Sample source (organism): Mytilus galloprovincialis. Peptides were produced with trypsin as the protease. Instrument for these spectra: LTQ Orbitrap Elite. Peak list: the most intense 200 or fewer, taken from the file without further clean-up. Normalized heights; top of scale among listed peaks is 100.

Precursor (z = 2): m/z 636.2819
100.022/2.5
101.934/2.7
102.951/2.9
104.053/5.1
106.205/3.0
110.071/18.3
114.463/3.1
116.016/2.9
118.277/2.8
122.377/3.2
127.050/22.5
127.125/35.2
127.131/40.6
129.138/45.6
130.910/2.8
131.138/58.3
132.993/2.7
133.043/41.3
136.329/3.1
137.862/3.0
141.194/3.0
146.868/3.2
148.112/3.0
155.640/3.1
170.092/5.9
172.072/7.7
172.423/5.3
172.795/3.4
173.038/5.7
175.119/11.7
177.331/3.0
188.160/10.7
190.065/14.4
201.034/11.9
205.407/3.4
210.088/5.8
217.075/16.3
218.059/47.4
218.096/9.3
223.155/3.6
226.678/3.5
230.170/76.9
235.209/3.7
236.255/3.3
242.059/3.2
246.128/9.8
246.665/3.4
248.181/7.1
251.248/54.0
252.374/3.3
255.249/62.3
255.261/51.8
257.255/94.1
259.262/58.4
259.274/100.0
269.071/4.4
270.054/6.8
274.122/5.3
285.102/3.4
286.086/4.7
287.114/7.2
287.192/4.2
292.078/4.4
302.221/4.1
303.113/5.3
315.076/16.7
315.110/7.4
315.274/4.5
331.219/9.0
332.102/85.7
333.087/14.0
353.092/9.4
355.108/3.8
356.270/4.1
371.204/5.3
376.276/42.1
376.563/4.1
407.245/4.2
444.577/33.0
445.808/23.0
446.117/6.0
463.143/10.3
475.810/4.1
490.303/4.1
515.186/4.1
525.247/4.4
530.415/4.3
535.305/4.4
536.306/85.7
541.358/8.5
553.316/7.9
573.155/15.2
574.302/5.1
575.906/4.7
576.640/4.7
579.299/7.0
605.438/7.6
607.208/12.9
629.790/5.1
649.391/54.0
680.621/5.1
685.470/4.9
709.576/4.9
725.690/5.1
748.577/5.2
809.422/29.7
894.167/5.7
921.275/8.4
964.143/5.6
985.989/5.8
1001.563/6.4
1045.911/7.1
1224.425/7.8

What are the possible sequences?
C(cam)GNMC(cam)LC(cam)K(tmt), high, 99%

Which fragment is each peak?
376.276 y1 +K(tmt), 536.306 y2 +C(cam), 649.391 y3 +L, 809.422 y4 +C(cam), 218.059 b2 +C(cam)G, 332.102 b3 +N, 463.143 b4 +M, 315.076 b3-NH3, 446.117 b4-NH3, 133.043 a1, 190.065 a2, 303.113 int(GNM), 104.053 M immonium, 230.170 whole tag, 127.125 reporter ion, 127.131 reporter ion, 129.138 reporter ion, 131.138 reporter ion

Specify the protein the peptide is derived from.
Uncharacterized protein (MGAL_10B060702, A0A8B6BUM0), residues 33 to 40.

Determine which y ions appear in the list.
y1, y2, y3 and y4.

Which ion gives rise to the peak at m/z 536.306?
What appears at m/z 536.306 is y2, namely the last 2 residues (CK), charge 1+.

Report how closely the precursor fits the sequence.
Error -0.1 ppm vs. calculated m/z 636.2819.